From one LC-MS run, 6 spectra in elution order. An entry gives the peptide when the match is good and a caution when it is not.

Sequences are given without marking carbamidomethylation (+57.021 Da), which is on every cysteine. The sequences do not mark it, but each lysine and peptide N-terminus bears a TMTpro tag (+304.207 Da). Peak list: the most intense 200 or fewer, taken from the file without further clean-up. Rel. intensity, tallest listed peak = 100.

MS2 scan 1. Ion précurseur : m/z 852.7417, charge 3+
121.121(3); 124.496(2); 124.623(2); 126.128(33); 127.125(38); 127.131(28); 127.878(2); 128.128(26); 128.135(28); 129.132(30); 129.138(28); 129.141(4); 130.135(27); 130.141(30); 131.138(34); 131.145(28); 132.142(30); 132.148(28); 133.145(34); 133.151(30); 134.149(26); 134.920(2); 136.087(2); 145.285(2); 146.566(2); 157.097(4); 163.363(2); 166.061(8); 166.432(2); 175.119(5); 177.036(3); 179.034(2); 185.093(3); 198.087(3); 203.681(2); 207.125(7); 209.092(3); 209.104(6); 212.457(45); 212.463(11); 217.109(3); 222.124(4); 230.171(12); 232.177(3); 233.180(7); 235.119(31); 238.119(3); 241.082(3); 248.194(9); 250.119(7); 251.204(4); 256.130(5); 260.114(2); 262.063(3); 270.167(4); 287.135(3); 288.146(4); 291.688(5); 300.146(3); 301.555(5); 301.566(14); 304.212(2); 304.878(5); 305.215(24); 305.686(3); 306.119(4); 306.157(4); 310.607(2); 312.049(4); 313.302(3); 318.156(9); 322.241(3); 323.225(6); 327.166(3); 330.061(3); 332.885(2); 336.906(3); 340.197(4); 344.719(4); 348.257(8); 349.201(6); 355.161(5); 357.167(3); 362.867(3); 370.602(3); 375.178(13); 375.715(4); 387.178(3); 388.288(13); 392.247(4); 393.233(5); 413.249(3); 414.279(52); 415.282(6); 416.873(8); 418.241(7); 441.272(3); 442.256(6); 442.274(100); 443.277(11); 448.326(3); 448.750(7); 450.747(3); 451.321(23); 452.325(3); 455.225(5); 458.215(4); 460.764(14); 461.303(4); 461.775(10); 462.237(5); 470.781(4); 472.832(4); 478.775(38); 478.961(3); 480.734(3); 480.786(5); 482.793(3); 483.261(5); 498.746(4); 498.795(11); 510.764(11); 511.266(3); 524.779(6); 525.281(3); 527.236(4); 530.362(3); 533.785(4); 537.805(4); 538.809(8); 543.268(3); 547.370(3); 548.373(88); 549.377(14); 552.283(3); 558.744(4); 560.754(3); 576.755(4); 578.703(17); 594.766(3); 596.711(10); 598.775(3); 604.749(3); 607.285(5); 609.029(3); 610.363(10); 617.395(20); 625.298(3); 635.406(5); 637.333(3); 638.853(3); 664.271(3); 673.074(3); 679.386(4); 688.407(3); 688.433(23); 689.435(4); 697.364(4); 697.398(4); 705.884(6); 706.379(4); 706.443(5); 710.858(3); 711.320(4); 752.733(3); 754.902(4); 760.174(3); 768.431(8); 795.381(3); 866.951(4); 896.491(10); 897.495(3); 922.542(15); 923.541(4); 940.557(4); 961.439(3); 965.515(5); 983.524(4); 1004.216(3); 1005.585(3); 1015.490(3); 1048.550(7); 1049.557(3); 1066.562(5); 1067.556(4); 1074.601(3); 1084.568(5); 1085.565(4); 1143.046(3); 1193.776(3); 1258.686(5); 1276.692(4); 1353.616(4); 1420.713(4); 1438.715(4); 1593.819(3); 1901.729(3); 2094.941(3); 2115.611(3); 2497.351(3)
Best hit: HPASAQSTPSST[Phospho]PHAS[Phospho]PK (low); alternatively HPASAQST[Phospho]PSSTPHAS[Phospho]PK (very low); alternatively HPASAQSTPS[Phospho]STPHAS[Phospho]PK (very low); alternatively HPASAQS[Phospho]TPSSTPHAS[Phospho]PK (very low)
Assigned peaks for the first candidate:
126.128	reporter ion
127.125	reporter ion
127.131	reporter ion
128.128	reporter ion
128.135	reporter ion
129.132	reporter ion
129.138	reporter ion
129.141	reporter ion
130.135	reporter ion
130.141	reporter ion
131.138	reporter ion
131.145	reporter ion
132.142	reporter ion
132.148	reporter ion
133.145	reporter ion
133.151	reporter ion
134.149	reporter ion
157.097	internal-PS-CO
185.093	internal-PS
207.125	internal-PH-CO
209.104	internal-HA
235.119	internal-PH
238.119	internal-PAS-H2O
256.130	internal-PAS
270.167	b2++
287.135	internal-SAQ
305.215	cleaved tag
305.686	b3++
306.157	internal-PHA
327.166	internal-PASA
340.197	b4-H2O++
344.719	y4-H3PO4++
349.201	b4++
375.715	b5-H2O++
413.249	y5-H3PO4++
414.279	a1
415.282	a1 M+1
442.274	b1
443.277	b1 M+1
448.750	b6++
451.321	y1
452.325	y1 M+1
455.225	internal-PASAQ
461.775	y6-H3PO4++
462.237	y5++
483.261	b7-H2O++
510.764	y6++
511.266	y6++ M+1
530.362	y2-H2O
533.785	b8-H2O++
548.373	y2
549.377	y2 M+1
552.283	y7-H3PO4++
610.363	b3
617.395	y3-H3PO4
679.386	b4-H2O
688.433	y4-H3PO4
689.435	y4-H3PO4 M+1
697.364	y3-H2O
697.398	b4
768.431	b5
896.491	b6
897.495	b6 M+1
922.542	y6-H3PO4
923.541	y6-H3PO4 M+1
965.515	b7-H2O
983.524	b7
1066.562	b8-H2O
1067.556	b8-H2O M+1
1084.568	b8
1085.565	b8 M+1
1438.715	b12-H3PO4

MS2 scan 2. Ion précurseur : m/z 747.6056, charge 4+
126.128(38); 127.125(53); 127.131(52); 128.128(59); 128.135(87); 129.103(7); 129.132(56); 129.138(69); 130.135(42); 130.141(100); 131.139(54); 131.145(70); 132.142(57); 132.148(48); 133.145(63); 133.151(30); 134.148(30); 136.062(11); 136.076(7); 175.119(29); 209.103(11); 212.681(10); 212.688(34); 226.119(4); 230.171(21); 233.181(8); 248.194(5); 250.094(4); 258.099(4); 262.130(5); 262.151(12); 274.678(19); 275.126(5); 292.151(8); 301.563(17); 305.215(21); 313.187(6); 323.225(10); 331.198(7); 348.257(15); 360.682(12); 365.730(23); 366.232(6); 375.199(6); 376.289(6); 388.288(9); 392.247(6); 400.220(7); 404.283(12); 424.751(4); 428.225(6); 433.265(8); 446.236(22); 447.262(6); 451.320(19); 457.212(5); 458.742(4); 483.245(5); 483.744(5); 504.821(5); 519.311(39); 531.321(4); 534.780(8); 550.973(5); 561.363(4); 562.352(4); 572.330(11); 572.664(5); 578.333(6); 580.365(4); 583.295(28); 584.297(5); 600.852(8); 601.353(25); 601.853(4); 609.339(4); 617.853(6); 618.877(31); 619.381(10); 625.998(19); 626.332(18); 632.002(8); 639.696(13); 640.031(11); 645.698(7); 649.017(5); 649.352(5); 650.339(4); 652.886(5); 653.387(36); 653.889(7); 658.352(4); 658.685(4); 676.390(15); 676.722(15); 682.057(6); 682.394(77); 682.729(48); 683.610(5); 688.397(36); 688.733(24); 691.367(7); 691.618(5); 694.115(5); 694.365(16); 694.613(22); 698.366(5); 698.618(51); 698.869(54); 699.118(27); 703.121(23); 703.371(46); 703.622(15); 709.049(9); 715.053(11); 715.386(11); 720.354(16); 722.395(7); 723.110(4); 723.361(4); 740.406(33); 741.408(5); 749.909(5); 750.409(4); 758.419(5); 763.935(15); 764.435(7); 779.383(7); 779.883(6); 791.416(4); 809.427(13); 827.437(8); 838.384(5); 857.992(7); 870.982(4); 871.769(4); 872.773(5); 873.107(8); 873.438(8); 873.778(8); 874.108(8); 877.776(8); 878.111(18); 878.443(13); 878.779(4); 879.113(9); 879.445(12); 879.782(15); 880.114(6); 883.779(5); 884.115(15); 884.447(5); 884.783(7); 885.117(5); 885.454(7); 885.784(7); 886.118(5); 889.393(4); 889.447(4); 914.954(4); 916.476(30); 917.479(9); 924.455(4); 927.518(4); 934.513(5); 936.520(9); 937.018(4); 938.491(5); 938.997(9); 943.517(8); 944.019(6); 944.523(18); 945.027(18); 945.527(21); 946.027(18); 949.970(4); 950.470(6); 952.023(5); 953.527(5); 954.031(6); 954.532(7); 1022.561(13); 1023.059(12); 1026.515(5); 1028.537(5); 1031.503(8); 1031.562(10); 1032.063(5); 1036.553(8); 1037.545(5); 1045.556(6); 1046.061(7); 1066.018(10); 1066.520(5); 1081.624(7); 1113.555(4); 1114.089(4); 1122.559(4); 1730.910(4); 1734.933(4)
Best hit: SRLS[Phospho]YAGGRPPSYAGS[Phospho]PVHHAAER (fairly high)
Assigned peaks:
126.128	reporter ion
127.125	reporter ion
127.131	reporter ion
128.128	reporter ion
128.135	reporter ion
129.132	reporter ion
129.138	reporter ion
130.135	reporter ion
130.141	reporter ion
131.139	reporter ion
131.145	reporter ion
132.142	reporter ion
132.148	reporter ion
133.145	reporter ion
133.151	reporter ion
134.148	reporter ion
136.076	immonium Y
175.119	y1
274.678	b2++
292.151	y5++
305.215	cleaved tag
360.682	y6++
365.730	b4-H3PO4++
366.232	b4-H3PO4++ M+1
375.199	y3
392.247	b1
428.225	y4-H2O
446.236	y4
447.262	b5-H3PO4++
458.742	y8++
531.321	b2-NH3
583.295	y5
584.297	y5 M+1
617.853	b9-H3PO4++
720.354	y6
723.110	parent-H3PO4++++
723.361	parent-H3PO4++++ M+1
758.419	b12-H3PO4++
779.383	y15-H3PO4++
779.883	y15-H3PO4++ M+1
916.476	y8
917.479	y8 M+1
924.455	b14++
949.970	y19-H3PO4++
950.470	y19-H3PO4++ M+1
1031.503	y20-H3PO4++
1113.555	y11-H3PO4

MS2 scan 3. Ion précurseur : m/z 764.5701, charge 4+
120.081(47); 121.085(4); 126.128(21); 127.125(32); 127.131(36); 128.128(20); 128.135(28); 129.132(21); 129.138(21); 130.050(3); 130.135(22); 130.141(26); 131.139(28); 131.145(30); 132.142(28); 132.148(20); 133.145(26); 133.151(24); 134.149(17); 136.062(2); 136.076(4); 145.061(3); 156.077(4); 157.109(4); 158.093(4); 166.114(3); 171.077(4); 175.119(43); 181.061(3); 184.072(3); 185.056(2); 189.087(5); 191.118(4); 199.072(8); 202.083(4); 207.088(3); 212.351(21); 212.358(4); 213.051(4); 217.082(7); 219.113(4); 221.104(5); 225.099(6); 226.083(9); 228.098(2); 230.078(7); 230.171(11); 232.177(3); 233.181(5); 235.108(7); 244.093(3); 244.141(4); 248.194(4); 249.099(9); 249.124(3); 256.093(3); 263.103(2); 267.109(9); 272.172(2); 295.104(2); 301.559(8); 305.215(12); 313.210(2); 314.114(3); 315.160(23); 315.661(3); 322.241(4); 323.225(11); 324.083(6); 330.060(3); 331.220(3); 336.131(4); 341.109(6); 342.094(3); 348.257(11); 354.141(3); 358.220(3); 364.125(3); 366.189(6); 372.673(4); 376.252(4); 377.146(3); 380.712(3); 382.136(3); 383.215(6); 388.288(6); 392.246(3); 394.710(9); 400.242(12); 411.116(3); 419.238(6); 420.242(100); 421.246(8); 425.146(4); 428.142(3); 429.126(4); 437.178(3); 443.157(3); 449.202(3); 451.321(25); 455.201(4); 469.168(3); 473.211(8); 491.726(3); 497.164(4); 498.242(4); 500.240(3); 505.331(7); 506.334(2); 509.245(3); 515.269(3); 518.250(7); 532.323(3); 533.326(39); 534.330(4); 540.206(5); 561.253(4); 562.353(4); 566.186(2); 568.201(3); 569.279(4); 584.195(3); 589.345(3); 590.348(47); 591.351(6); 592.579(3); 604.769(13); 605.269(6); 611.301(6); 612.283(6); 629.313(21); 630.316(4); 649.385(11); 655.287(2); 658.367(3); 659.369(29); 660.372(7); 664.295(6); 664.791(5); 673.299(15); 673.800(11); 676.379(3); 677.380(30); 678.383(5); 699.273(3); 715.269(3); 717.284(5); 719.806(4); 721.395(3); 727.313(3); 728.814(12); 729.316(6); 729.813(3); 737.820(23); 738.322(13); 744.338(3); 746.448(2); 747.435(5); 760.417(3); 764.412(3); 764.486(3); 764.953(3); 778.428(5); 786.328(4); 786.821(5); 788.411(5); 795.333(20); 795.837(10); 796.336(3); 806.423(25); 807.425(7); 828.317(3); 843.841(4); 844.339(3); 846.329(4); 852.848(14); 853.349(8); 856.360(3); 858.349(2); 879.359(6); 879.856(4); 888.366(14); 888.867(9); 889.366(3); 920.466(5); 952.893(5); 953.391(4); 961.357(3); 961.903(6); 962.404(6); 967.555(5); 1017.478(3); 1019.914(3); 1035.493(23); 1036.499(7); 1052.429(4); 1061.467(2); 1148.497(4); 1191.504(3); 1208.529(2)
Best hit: DIGSENDFADDEHSTFEDNDS[Phospho]RR (high)
Assigned peaks:
120.081	immonium F
121.085	immonium F M+1
126.128	reporter ion
127.125	reporter ion
127.131	reporter ion
128.128	reporter ion
128.135	reporter ion
129.132	reporter ion
129.138	reporter ion
130.135	reporter ion
130.141	reporter ion
131.139	reporter ion
131.145	reporter ion
132.142	reporter ion
132.148	reporter ion
133.145	reporter ion
133.151	reporter ion
134.149	reporter ion
145.061	internal-GS
157.109	y1-H2O
158.093	y1-NH3
166.114	y2++
171.077	internal-ST-H2O
175.119	y1
189.087	internal-ST
191.118	internal-FA-CO
199.072	internal-SE-H2O
202.083	internal-ND-CO
207.088	internal-HS-H2O
217.082	internal-SE
219.113	internal-FA
225.099	internal-HS
226.083	internal-EN-H2O
230.078	internal-ND
235.108	internal-DF-CO
244.093	internal-EN
249.099	internal-EH-H2O
249.124	internal-TF
263.103	internal-DF
267.109	internal-EH
305.215	cleaved tag
313.210	y2-H2O
315.160	y5-H3PO4++
315.661	y5-H3PO4++ M+1
331.220	y2
336.131	internal-EHS-H2O
354.141	internal-EHS
364.125	internal-DEH-H2O
372.673	y6-H3PO4++
377.146	internal-NDF
382.136	internal-DEH
392.246	a1
400.242	y3-H3PO4
420.242	b1
421.246	b1 M+1
469.168	internal-DEHS
497.164	internal-DDEH
505.331	a2
506.334	a2 M+1
515.269	y4-H3PO4
533.326	b2
534.330	b2 M+1
561.253	y9-H3PO4++
562.353	a3
590.348	b3
591.351	b3 M+1
604.769	y10-H3PO4++
605.269	y10-H3PO4++ M+1
629.313	y5-H3PO4
630.316	y5-H3PO4 M+1
649.385	a4
659.369	b4-H2O
660.372	b4-H2O M+1
673.299	y11-H3PO4++
673.800	y11-H3PO4++ M+1
677.380	b4
678.383	b4 M+1
737.820	y12-H3PO4++
738.322	y12-H3PO4++ M+1
744.338	y6-H3PO4
778.428	a5
788.411	b5-H2O
795.333	y13-H3PO4++
795.837	y13-H3PO4++ M+1
796.336	y13-H3PO4++ M+2
806.423	b5
807.425	b5 M+1
852.848	y14-H3PO4++
853.349	y14-H3PO4++ M+1
888.366	y15-H3PO4++
888.867	y15-H3PO4++ M+1
889.366	y15-H3PO4++ M+2
920.466	b6
961.903	y16-H3PO4++
962.404	y16-H3PO4++ M+1
1017.478	b7-H2O
1035.493	b7
1036.499	b7 M+1
1208.529	y10-H3PO4

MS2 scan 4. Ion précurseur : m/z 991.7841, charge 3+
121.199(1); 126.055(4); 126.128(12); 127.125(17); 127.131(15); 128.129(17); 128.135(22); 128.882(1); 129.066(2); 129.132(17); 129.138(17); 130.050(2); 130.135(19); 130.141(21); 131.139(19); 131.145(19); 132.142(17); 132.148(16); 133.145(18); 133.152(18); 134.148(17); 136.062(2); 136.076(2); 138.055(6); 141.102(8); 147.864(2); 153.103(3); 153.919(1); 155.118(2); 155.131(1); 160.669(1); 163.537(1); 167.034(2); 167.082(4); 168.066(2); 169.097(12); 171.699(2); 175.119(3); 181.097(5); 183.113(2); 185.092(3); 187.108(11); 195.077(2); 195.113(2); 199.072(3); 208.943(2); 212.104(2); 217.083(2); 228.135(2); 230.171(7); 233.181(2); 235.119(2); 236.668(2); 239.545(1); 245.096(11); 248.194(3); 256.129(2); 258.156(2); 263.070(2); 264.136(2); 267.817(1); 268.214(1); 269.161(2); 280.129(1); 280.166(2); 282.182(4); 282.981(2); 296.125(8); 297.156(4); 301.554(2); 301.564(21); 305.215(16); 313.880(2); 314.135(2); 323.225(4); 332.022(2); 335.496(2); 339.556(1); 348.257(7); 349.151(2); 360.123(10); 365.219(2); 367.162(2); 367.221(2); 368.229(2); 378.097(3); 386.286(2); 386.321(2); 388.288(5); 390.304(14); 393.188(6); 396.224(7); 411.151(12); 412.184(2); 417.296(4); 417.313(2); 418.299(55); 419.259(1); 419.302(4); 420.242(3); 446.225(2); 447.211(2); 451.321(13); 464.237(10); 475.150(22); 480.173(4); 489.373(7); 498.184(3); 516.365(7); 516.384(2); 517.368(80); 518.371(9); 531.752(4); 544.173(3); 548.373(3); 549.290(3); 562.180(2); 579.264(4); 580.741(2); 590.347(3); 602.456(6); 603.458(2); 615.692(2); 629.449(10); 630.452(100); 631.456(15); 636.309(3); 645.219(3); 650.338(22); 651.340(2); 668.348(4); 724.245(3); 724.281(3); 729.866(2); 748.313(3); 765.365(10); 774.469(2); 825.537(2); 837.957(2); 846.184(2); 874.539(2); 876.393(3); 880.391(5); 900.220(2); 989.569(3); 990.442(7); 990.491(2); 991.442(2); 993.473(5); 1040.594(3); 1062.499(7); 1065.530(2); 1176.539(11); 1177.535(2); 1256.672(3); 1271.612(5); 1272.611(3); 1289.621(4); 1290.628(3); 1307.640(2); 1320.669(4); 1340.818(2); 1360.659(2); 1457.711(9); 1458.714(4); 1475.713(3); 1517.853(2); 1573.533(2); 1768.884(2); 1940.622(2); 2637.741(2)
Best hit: LVLPM[Oxidation]DDS[Phospho]EPALNSLDDTRHS[Phospho]PA (low); alternatively LVLPM[Oxidation]DDSEPALNS[Phospho]LDDTRHS[Phospho]PA (low)
Assigned peaks for the first candidate:
126.128	reporter ion
127.125	reporter ion
127.131	reporter ion
128.129	reporter ion
128.135	reporter ion
129.132	reporter ion
129.138	reporter ion
130.135	reporter ion
130.141	reporter ion
131.139	reporter ion
131.145	reporter ion
132.142	reporter ion
132.148	reporter ion
133.145	reporter ion
133.152	reporter ion
134.148	reporter ion
169.097	y2-H2O
187.108	y2
199.072	internal-DT-H2O
217.083	internal-DT
228.135	internal-LN
245.096	internal-PM[Oxidation]
256.129	y3-H3PO4
258.156	internal-TR
263.070	internal-M[Oxidation]D
282.182	internal-PAL
305.215	cleaved tag
360.123	internal-PM[Oxidation]D
378.097	internal-M[Oxidation]DD
390.304	a1
393.188	y4-H3PO4
396.224	internal-PALN
418.299	b1
419.302	b1 M+1
475.150	internal-PM[Oxidation]DD
489.373	a2
517.368	b2
518.371	b2 M+1
549.290	y5-H3PO4
580.741	y10-H2O++
602.456	a3
603.458	a3 M+1
630.452	b3
631.456	b3 M+1
650.338	y6-H3PO4
651.340	y6-H3PO4 M+1
748.313	y6
765.365	y7-H3PO4
874.539	b5
880.391	y8-H3PO4
989.569	b6
993.473	y9-H3PO4
1040.594	b7-CH4SO
1307.640	y12-H3PO4
1475.713	y14-H3PO4

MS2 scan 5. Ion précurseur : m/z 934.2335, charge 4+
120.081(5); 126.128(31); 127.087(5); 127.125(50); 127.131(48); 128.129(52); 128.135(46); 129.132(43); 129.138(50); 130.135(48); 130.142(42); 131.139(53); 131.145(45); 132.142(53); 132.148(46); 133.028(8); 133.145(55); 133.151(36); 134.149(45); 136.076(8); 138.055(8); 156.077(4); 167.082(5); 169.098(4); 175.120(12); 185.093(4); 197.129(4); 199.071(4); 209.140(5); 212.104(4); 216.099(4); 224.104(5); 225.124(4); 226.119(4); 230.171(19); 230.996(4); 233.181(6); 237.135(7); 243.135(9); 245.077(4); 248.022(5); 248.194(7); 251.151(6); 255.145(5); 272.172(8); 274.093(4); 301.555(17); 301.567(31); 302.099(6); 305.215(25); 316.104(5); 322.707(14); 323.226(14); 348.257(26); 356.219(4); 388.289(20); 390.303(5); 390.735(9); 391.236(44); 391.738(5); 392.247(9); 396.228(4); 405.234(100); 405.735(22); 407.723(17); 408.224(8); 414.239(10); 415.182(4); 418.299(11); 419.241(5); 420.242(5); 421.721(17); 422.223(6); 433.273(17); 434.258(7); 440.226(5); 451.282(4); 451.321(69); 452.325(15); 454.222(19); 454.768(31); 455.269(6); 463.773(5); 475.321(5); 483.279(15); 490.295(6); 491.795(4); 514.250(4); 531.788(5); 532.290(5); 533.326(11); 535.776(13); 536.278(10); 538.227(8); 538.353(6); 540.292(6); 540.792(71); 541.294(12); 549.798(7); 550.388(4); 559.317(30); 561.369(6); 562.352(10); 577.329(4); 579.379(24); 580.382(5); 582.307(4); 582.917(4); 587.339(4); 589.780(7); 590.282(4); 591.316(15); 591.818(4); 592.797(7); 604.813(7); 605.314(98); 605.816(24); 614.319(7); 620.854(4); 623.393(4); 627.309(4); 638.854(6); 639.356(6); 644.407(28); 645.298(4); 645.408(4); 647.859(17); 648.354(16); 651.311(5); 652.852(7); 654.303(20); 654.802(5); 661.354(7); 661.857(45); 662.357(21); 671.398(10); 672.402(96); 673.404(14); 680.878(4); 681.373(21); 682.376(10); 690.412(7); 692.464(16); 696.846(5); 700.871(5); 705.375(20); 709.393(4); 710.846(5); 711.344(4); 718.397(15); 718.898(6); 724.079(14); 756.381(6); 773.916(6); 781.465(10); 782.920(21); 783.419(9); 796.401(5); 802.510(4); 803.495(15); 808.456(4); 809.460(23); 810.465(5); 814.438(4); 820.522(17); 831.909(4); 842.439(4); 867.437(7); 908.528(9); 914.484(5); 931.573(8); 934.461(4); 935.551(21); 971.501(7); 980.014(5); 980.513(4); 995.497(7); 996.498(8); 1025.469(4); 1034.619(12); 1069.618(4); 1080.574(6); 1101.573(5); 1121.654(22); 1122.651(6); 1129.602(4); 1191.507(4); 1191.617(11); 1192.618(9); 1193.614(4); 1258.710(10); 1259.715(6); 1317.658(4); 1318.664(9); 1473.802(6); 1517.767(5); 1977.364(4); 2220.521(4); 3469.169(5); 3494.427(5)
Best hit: QGS[Phospho]LHVGDEILEINGTNVTNHSVDQLQK (high)
Assigned peaks:
126.128	reporter ion
127.125	reporter ion
127.131	reporter ion
128.129	reporter ion
128.135	reporter ion
129.132	reporter ion
129.138	reporter ion
130.135	reporter ion
130.142	reporter ion
131.139	reporter ion
131.145	reporter ion
132.142	reporter ion
132.148	reporter ion
133.145	reporter ion
133.151	reporter ion
134.149	reporter ion
209.140	internal-HV-CO
216.099	internal-TN
225.124	internal-EI-H2O
237.135	internal-HV
243.135	internal-EI
245.077	internal-DE
251.151	internal-LH
302.099	internal-GDE
305.215	cleaved tag
356.219	internal-EIL
405.234	b5-H3PO4++
405.735	b5-H3PO4++ M+1
415.182	internal-GDEI
433.273	b1
451.321	y1
452.325	y1 M+1
454.222	b5++
454.768	b6-H3PO4++
455.269	b6-H3PO4++ M+1
483.279	b7-H3PO4++
490.295	b2
540.792	b8-H3PO4++
541.294	b8-H3PO4++ M+1
559.317	b3-H3PO4
561.369	y2-H2O
562.352	y2-NH3
579.379	y2
580.382	y2 M+1
589.780	b8++
590.282	b8++ M+1
605.314	b9-H3PO4++
605.816	b9-H3PO4++ M+1
620.854	y8-H2O++
645.298	b9-H2O++
654.303	b9++
654.802	b9++ M+1
661.857	b10-H3PO4++
662.357	b10-H3PO4++ M+1
672.402	b4-H3PO4
673.404	b4-H3PO4 M+1
692.464	y3
710.846	b10++
711.344	b10++ M+1
718.397	b11-H3PO4++
718.898	b11-H3PO4++ M+1
782.920	b12-H3PO4++
783.419	b12-H3PO4++ M+1
802.510	y4-H2O
803.495	y4-NH3
809.460	b5-H3PO4
810.465	b5-H3PO4 M+1
820.522	y4
831.909	b12++
908.528	b6-H3PO4
914.484	y14-NH3++
971.501	y15-NH3++
980.014	y15++
980.513	y15++ M+1
1034.619	y6
1080.574	b8-H3PO4
1121.654	y7
1122.651	y7 M+1
1258.710	y8
1259.715	y8 M+1
1473.802	y10

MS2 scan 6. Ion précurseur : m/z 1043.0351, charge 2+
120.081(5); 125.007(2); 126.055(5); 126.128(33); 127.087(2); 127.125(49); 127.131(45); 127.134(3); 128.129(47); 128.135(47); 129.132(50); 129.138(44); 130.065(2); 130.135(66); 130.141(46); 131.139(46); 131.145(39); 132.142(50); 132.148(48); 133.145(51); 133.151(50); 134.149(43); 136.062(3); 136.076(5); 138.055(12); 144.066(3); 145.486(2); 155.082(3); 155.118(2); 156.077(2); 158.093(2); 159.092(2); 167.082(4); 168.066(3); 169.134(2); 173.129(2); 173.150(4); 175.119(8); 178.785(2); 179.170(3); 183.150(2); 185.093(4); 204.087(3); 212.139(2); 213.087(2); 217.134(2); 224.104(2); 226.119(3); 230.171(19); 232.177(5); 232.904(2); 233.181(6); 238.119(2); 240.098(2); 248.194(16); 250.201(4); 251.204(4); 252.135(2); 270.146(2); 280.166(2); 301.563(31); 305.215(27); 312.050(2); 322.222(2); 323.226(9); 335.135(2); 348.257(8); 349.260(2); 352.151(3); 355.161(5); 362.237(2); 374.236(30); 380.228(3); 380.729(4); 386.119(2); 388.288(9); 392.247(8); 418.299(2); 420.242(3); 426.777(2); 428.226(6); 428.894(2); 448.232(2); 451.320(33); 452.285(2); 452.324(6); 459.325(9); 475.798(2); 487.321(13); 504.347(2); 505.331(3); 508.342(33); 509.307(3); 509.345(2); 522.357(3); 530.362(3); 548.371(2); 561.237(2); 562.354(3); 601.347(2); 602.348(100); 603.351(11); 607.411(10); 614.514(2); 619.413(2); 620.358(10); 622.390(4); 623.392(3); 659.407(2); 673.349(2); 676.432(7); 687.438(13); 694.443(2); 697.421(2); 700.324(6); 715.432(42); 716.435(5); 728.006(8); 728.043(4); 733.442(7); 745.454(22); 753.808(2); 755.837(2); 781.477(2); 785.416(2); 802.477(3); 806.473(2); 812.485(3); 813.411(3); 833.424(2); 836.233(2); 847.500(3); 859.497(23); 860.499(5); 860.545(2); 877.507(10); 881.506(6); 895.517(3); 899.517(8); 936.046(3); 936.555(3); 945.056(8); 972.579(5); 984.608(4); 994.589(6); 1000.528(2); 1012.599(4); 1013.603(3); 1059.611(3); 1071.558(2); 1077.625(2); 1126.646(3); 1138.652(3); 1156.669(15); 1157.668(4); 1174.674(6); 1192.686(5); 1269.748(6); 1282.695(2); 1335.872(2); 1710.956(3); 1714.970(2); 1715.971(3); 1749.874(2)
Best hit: S[Phospho]LDLPSIGGS[Phospho]SVGK (medium); alternatively S[Phospho]LDLPSIGGSS[Phospho]VGK (very low)
Assigned peaks for the first candidate:
126.128	reporter ion
127.125	reporter ion
127.131	reporter ion
127.134	reporter ion
128.129	reporter ion
128.135	reporter ion
129.132	reporter ion
129.138	reporter ion
130.135	reporter ion
130.141	reporter ion
131.139	reporter ion
131.145	reporter ion
132.142	reporter ion
132.148	reporter ion
133.145	reporter ion
133.151	reporter ion
134.149	reporter ion
305.215	cleaved tag
451.320	y1
452.324	y1 M+1
487.321	b2-H3PO4
508.342	y2
509.345	y2 M+1
602.348	b3-H3PO4
603.351	b3-H3PO4 M+1
607.411	y3
676.432	y4-H2O
694.443	y4
700.324	b3
715.432	b4-H3PO4
716.435	b4-H3PO4 M+1
785.416	a4
812.485	b5-H3PO4
813.411	b4
877.507	y7-H3PO4
899.517	b6-H3PO4
1012.599	b7-H3PO4
1013.603	b7-H3PO4 M+1
1077.625	y9-H3PO4
1126.646	b9-H3PO4
1174.674	y10-H3PO4

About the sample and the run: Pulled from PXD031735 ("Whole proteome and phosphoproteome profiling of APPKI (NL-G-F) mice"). The analysed material came from Mus musculus. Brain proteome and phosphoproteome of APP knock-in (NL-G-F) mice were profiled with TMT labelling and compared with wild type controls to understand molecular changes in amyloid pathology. Recorded for this sample: material: brain. The protease here was trypsin. MS/MS on Q Exactive HF, fragmentation by HCD.